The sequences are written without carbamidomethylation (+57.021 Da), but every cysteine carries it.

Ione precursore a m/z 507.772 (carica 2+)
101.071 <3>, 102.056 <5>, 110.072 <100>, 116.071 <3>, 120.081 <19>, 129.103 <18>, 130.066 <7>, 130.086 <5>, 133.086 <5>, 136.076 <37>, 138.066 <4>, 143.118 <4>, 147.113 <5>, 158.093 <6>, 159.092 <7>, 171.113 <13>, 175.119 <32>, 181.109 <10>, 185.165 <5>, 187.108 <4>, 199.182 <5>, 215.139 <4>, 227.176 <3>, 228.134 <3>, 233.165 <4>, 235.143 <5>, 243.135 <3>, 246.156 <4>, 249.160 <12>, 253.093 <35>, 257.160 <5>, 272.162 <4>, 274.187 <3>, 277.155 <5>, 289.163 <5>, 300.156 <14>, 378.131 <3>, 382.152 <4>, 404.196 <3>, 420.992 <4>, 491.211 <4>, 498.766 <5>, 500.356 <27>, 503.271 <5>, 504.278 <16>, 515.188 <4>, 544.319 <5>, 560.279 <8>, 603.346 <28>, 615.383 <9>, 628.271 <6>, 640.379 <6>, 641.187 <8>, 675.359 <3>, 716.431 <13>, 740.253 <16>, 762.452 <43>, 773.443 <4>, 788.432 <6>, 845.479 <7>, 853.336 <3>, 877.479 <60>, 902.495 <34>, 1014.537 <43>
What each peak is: 110.072 [imm(H)] | 120.081 [imm(F)] | 158.093 [y1-NH3] | 175.119 [y1] | 199.182 [internal LI-CO] | 227.176 [internal LI] | 253.093 [b2] | 257.160 [y2-NH3] | 274.187 [y2] | 378.131 [internal DFD] | 382.152 [b3-H2O] | 491.211 [internal DFDL] | 498.766 [prec-H2O²⁺] | 500.356 [y4] | 515.188 [b4] | 615.383 [y5] | 628.271 [b5] | 762.452 [y6] | 877.479 [y7] | 1014.537 [prec]
Peptide candidates:
#1 HDFDLIVR - 99%
Molecular formula: C46H71N13O13 | Bond coverage: 7 of 7 | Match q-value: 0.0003 | Organism: Trypanosoma brucei

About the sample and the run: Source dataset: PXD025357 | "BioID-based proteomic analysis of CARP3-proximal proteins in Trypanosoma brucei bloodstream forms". The analysed material came from Trypanosoma brucei. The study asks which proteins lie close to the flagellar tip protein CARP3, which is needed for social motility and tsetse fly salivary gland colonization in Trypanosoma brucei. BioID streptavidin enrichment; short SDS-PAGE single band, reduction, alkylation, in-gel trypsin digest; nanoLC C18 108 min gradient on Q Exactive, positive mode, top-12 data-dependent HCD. Conditions of this sample: material: cells; time: bloodstream form. Enzyme: trypsin. The instrument used was Q Exactive. The peak lists were processed by MaxQuant, which moves fragments of known charge to their 1+ m/z.